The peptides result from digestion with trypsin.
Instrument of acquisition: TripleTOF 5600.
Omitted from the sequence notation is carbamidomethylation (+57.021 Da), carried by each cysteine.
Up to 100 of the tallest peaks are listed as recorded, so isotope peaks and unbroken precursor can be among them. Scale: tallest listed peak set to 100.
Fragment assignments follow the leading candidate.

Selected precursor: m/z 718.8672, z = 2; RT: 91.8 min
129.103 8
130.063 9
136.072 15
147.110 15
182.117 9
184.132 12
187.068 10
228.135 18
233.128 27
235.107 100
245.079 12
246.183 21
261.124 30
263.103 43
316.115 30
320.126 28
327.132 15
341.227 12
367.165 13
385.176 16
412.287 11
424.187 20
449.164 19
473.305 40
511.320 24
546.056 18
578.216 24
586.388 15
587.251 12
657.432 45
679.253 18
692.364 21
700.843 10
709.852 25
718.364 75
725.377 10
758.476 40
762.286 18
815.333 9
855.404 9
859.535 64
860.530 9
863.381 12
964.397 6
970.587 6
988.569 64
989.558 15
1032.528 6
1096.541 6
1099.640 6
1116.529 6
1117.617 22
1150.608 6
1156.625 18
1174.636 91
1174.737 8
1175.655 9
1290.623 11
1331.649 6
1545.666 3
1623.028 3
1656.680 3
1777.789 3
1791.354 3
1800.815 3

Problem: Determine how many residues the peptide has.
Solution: 13 residues long.

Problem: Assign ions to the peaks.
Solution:
- a2, 235.11
- y11, 1174.64
- y9, 988.57
- y8, 859.54
- y6, 657.43
- b2, 263.10
- y7, 758.48
- y4, 473.31
- GEE internal, 316.12
- b3, 320.13
- precursor-H2O²⁺, 709.85
- b5, 578.22
- y10, 1117.62
- y2, 246.18
- b4, 449.16
- LN internal, 228.14
- b6, 679.25
- b7-H2O, 762.29
- y11-H2O, 1156.63
- y1, 147.11
- y5, 586.39
- b12, 1290.62
- y1-H2O, 129.10

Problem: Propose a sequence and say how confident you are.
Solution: DFGEETTALNIVK, probability 99%

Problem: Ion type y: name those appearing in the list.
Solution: y1, y2, y4, y5, y6, y7, y8, y9, y10 and y11.